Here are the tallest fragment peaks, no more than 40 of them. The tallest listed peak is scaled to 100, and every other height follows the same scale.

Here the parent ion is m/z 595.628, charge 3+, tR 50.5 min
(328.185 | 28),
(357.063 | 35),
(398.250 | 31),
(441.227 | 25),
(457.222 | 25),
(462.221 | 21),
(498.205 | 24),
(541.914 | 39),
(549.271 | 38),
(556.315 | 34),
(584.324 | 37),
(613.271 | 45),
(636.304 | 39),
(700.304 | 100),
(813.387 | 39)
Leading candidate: DLIDVLSSELSGDFM[+15.9949]K (good, 90%)
Modified residues: oxidation on M15; Chemical formula: C77H125N17O29S; Calculated mass: 1783.8550 Da; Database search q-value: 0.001; Measured neutral mass: 1783.862 Da; Order taken from the database: D1-D4, V5-E9, G12-K16
Assigned peaks: 700.304: y6+, 613.271: y5+, 813.387: y7+, 549.271: y5-CH4SO+, 328.185: int(IDV), 457.222: b4+

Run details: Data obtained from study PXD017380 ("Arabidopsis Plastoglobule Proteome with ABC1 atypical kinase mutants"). Origin (species): Arabidopsis thaliana. Recorded for this sample: strain: Col-0; time: 2.5 weeks growth; medium: soil, 16 hour photoperiod. Digestion enzyme: trypsin. Instrument: Q Exactive.